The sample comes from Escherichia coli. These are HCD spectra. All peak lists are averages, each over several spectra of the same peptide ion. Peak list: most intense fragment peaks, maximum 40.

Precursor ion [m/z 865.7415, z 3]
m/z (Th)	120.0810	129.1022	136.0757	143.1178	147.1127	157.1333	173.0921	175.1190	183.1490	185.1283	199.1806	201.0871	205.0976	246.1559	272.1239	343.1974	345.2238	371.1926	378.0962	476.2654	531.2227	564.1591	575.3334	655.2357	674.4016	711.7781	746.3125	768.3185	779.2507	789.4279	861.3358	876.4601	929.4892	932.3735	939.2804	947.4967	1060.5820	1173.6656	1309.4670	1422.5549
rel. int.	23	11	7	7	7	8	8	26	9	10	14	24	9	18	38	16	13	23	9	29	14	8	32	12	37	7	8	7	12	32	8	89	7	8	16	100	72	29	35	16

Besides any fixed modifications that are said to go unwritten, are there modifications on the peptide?
Yes, record carbamidomethylation on C5 and oxidation on M10.

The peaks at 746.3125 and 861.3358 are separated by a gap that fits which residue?
The separation is 115.0233, consistent with aspartate (D) at residue mass 115.0269.

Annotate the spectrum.
y1 = 175.1190, y2 = 246.1559, y3 = 345.2238, y4 = 476.2654, y5 = 575.3334, y6 = 674.4016, y7 = 789.4279, y8 = 876.4601, y9 = 947.4967, y10 = 1060.5820, y11 = 1173.6656, b2 = 201.0871, b3 = 272.1239, b4 = 371.1926, b5 = 531.2227, b7 = 746.3125, b8 = 861.3358, b9 = 932.3735, b12 = 1309.4670, b13 = 1422.5549, y9-18 = 929.4892, a2 = 173.0921, a4 = 343.1974, internal LA-28 = 157.1333, internal LA = 185.1283, internal M[+15.9949]DD = 378.0962

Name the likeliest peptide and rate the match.
AEAVC[+57.0215]SQDAM[+15.9949]DDIILASDVVMVAR
Estimated probability: 99%
Other possibilities: nothing close

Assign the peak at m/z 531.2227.
The peak at m/z 531.2227 is assigned to b5, which represents the first 5 residues (AEAVC), charge 1+.